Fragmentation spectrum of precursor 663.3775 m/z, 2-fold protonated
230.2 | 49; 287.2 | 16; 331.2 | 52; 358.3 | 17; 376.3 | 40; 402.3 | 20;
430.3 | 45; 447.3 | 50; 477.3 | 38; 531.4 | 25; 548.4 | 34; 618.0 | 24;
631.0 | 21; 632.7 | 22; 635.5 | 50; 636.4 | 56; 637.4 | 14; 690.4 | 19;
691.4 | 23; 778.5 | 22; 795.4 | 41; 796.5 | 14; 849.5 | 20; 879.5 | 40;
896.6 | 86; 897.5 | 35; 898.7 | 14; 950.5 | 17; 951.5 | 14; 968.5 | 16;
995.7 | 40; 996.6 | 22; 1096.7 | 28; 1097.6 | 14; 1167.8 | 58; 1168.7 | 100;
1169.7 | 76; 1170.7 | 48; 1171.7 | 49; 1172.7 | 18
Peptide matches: {"[TMT6plex]-TVTC[Carbamidomethyl]SATK[TMT6plex]": 0.99}
Mods: a TMT 6/10/11-plex tag on the N-terminus, carbamidomethylation on C4 and a TMT 6/10/11-plex tag on K8; Monoisotopic mass: 1324.7426 Da; Precursor mass error: -1.6 ppm; Explained intensity: 46%; Neutral mass: 1324.740 Da; Order taken from the database: none
Annotated peaks: [(331.2, "b1"), (358.3, "y1-H2O"), (376.3, "y1"), (402.3, "a2"), (430.3, "b2"), (477.3, "y2"), (531.4, "b3"), (548.4, "y3"), (635.5, "y4"), (691.4, "b4"), (778.5, "b5"), (795.4, "y5"), (796.5, "y5 isotope"), (849.5, "b6"), (896.6, "y6"), (897.5, "y6 isotope"), (950.5, "b7"), (995.7, "y7"), (996.6, "y7 isotope")]

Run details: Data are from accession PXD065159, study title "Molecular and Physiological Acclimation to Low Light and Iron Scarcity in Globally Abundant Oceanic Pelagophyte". The origin of the sample is Pelagomonas calceolata. Recorded for this sample: strain: CCMP1756; material: cells; medium: Aquil synthetic seawater; mixed conditions: iron replete, deplete and resupply at high and low light, day and night, plus pooled reference; fraction: 10. Proteins were proteolysed with trypsin. Note that the data were acquired on LTQ Orbitrap Velos with CID fragmentation. Fragment m/z values are accurate only to about 0.5.